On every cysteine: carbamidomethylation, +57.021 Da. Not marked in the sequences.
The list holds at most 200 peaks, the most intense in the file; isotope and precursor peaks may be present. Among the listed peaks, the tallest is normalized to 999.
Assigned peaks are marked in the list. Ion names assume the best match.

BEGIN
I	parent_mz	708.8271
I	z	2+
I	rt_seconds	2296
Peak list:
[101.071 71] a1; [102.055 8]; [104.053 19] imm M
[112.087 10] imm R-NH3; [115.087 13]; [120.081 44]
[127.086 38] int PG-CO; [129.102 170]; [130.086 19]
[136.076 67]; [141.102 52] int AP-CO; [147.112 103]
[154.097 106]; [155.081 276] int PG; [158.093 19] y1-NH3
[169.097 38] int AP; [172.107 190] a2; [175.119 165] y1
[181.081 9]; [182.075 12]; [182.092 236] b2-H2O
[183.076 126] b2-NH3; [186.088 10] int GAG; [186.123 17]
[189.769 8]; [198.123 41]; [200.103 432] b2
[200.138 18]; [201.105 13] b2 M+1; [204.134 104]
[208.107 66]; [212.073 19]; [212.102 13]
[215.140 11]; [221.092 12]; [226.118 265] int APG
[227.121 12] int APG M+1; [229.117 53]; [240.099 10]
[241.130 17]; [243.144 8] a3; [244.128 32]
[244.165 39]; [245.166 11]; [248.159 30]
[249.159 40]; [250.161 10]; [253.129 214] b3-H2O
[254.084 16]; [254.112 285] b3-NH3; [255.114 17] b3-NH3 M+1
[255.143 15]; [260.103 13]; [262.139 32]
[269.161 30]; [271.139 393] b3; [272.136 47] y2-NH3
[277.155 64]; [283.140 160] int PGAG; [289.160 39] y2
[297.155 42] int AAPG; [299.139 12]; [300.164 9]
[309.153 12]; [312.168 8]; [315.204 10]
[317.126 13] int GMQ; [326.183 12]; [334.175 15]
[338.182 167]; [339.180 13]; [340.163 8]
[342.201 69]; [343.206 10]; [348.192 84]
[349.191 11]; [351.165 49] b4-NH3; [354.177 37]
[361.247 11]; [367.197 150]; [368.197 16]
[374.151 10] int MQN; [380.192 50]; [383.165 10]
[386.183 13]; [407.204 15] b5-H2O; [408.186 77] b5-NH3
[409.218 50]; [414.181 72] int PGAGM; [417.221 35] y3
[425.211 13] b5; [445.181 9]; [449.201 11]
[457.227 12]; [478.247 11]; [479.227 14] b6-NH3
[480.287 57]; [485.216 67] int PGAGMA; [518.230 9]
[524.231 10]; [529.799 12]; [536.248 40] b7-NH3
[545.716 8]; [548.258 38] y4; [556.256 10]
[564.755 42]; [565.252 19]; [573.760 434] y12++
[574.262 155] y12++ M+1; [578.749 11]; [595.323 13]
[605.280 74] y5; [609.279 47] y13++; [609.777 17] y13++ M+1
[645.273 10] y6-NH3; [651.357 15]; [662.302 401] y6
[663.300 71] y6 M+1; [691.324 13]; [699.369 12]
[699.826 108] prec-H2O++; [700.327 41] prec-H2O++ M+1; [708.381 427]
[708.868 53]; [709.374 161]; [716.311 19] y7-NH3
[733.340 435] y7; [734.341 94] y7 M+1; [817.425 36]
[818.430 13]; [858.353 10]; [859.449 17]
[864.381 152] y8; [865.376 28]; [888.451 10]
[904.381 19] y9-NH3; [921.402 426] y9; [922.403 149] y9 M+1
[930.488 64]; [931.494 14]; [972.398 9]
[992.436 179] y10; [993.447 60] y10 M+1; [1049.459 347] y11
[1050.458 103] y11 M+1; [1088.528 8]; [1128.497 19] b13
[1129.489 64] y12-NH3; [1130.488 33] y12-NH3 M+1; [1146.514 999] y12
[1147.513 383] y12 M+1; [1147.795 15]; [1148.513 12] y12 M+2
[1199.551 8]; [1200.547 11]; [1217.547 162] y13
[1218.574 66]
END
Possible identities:
1. QAAPGAGMAGGMQNR, 99%
Formula: C55H93N21O19S2
Calculated mass: 1415.6398 Da
Precursor error: -0.1 ppm
Intensity explained: 72%
Cleavages seen: 13 of 14
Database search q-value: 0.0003
Measured neutral mass: 1415.640 Da

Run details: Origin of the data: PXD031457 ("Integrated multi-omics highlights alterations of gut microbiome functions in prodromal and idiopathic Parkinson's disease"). Multi-omics study (metagenomics, metatranscriptomics, metabolomics and metaproteomics) of fecal microbiomes from people with Parkinson's disease, people with idiopathic REM sleep behaviour disorder (a prodrome of Parkinson's disease) and healthy controls. These runs are label-free metaproteomics of stool samples, aimed at functional differences of the gut microbiome between the groups. Conditions of this sample: organism: human gut metagenome; material: feces. Peptides were generated by digestion with trypsin. Spectrometer: Q Exactive HF.